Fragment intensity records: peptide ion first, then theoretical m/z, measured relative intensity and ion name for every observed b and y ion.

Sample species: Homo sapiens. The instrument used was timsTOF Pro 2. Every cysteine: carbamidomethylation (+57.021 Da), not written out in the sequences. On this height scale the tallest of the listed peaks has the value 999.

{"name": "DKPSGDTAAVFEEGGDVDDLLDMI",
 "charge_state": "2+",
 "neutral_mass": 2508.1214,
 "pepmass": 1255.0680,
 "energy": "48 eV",
 "peaks": [[244.129, 243, "b2"], [263.142, 109, "y2"], [341.182, 217, "b3"], [378.169, 135, "y3"], [428.214, 52, "b4"], [485.235, 114, "b5"], [491.253, 543, "y4"], [600.262, 295, "b6"], [604.337, 52, "y5"], [701.310, 166, "b7"], [719.364, 129, "y6"], [772.347, 523, "b8"], [834.391, 202, "y7"], [843.384, 492, "b9"], [933.460, 124, "y8"], [942.453, 999, "b10"], [1048.487, 264, "y9"], [1089.521, 368, "b11"], [1105.508, 326, "y10"], [1162.530, 305, "y11"], [1218.564, 523, "b12"], [1291.572, 223, "y12"], [1347.606, 678, "b13"], [1404.628, 52, "b14"], [1420.615, 181, "y13"], [1461.649, 62, "b15"], [1567.683, 409, "y14"], [1576.676, 212, "b16"], [1666.752, 171, "y15"], [1675.745, 223, "b17"]]}

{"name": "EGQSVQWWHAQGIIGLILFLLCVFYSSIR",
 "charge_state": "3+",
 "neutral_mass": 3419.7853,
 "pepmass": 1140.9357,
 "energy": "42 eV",
 "peaks": [[288.203, 178, "y2"], [375.235, 705, "y3"], [462.267, 999, "y4"], [625.330, 657, "y5"], [669.305, 465, "b11++"], [754.357, 301, "b13++"], [759.413, 103, "y12++"], [772.399, 329, "y6"], [815.368, 315, "b7"], [871.467, 75, "y7"], [872.497, 527, "y14++"], [895.952, 445, "b16++"], [952.494, 322, "b17++"], [1001.448, 82, "b8"], [1009.036, 157, "b18++"], [1031.498, 821, "y8"], [1082.571, 267, "b19++"], [1139.113, 363, "b20++"], [1144.582, 383, "y9"], [1195.655, 602, "b21++"], [1257.666, 150, "y10"], [1275.670, 68, "b22++"], [1325.204, 157, "b23++"], [1337.602, 308, "b11"], [1398.738, 144, "b24++"], [1404.734, 75, "y11"], [1507.708, 68, "b13"], [1517.818, 212, "y12"], [1523.786, 110, "b26++"]]}

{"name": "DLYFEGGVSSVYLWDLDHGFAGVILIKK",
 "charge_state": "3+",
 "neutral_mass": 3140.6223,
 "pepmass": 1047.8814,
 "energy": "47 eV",
 "peaks": [[229.118, 388, "b2"], [275.208, 999, "y2"], [392.182, 343, "b3"], [539.250, 149, "b4"], [591.872, 358, "y11++"], [668.293, 209, "b5"], [705.927, 597, "y13++"], [713.528, 149, "y6"], [725.314, 626, "b6"], [763.440, 865, "y14++"], [782.336, 328, "b7"], [881.404, 164, "b8"], [913.022, 149, "y16++"], [1131.120, 418, "y20++"], [1180.654, 298, "y21++"], [1237.676, 447, "y23++"], [1302.197, 910, "y24++"], [1375.731, 194, "y25++"]]}

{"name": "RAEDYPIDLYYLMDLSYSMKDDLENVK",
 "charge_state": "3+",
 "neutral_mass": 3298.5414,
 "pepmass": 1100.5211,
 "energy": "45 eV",
 "peaks": [[147.113, 999, "y1"], [357.188, 372, "b3"], [360.224, 372, "y3"], [472.215, 209, "b4"], [489.267, 100, "y4"], [602.351, 300, "y5"], [635.278, 263, "b5"], [700.330, 354, "b11++"], [714.837, 136, "y12++"], [717.378, 91, "y6"], [756.872, 563, "b12++"], [771.379, 354, "y13++"], [832.405, 236, "y7"], [879.906, 963, "b14++"], [936.448, 227, "b15++"], [960.442, 336, "b8"], [960.500, 463, "y8"], [1073.526, 327, "b9"], [1091.540, 400, "y9"], [1105.012, 91, "b18++"], [1170.561, 472, "y19++"], [1178.572, 209, "y10"], [1236.589, 91, "b10"], [1284.616, 218, "y21++"], [1292.093, 272, "b21++"], [1333.142, 263, "y22++"], [1349.606, 481, "b22++"], [1406.148, 645, "b23++"], [1414.674, 327, "y23++"], [1428.667, 100, "y12"], [1470.670, 182, "b24++"], [1472.188, 436, "y24++"], [1512.737, 245, "b12"]]}

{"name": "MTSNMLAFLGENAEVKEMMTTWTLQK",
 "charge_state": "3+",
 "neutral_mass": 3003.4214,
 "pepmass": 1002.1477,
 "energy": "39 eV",
 "peaks": [[434.170, 840, "b4"], [489.303, 476, "y4"], [504.763, 571, "y8++"], [565.211, 571, "b5"], [675.382, 159, "y5"], [698.852, 349, "y11++"], [749.332, 349, "b7"], [776.430, 444, "y6"], [812.907, 698, "y13++"], [848.426, 365, "y14++"], [905.447, 174, "y15++"], [969.969, 666, "y16++"], [998.479, 809, "y17++"], [998.962, 714, "b18++"], [1008.518, 159, "y8"], [1055.021, 793, "y18++"], [1128.556, 999, "y19++"], [1139.559, 174, "y9"], [1164.074, 159, "y20++"], [1220.616, 840, "y21++"], [1286.136, 317, "y22++"], [1343.158, 365, "y23++"], [1365.636, 634, "b24++"], [1386.674, 159, "y24++"], [1396.696, 317, "y11"]]}

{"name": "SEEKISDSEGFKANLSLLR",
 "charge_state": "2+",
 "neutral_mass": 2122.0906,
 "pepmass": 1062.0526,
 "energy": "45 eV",
 "peaks": [[401.287, 770, "y3"], [587.304, 708, "b5"], [715.446, 812, "y6"], [786.483, 958, "y7"], [914.578, 208, "y8"], [1005.437, 208, "b9"], [1209.527, 999, "b11"], [1334.743, 208, "y12"], [1536.802, 270, "y14"]]}

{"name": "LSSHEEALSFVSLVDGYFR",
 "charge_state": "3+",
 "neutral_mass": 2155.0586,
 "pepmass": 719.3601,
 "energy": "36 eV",
 "peaks": [[322.187, 200, "y2"], [425.214, 380, "b4"], [434.214, 789, "b8++"], [542.272, 999, "y4"], [554.257, 420, "b5"], [644.314, 699, "b12++"], [657.299, 629, "y5"], [683.299, 519, "b6"], [754.337, 380, "b7"], [756.367, 679, "y6"], [867.421, 430, "b8"], [869.452, 539, "y7"], [954.453, 739, "b9"], [956.484, 779, "y8"], [1055.552, 460, "y9"], [1101.521, 100, "b10"], [1200.589, 360, "b11"], [1202.620, 130, "y10"], [1287.622, 260, "b12"]]}

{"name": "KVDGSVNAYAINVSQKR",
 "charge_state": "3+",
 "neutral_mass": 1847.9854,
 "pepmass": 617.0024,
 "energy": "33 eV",
 "peaks": [[386.203, 583, "b8++"], [422.754, 336, "y7++"], [458.272, 247, "y8++"], [467.735, 218, "b9++"], [487.251, 613, "b5"], [503.254, 475, "b10++"], [518.305, 277, "y4"], [586.320, 317, "b6"], [617.373, 287, "y5"], [666.351, 109, "b13++"], [700.362, 99, "b7"], [725.394, 247, "y13++"], [731.416, 999, "y6"], [771.400, 415, "b8"], [844.500, 633, "y7"], [860.952, 218, "y16++"], [915.537, 376, "y8"], [934.463, 228, "b9"], [1005.500, 228, "b10"], [1078.600, 326, "y9"], [1118.584, 208, "b11"], [1149.637, 99, "y10"], [1263.680, 109, "y11"]]}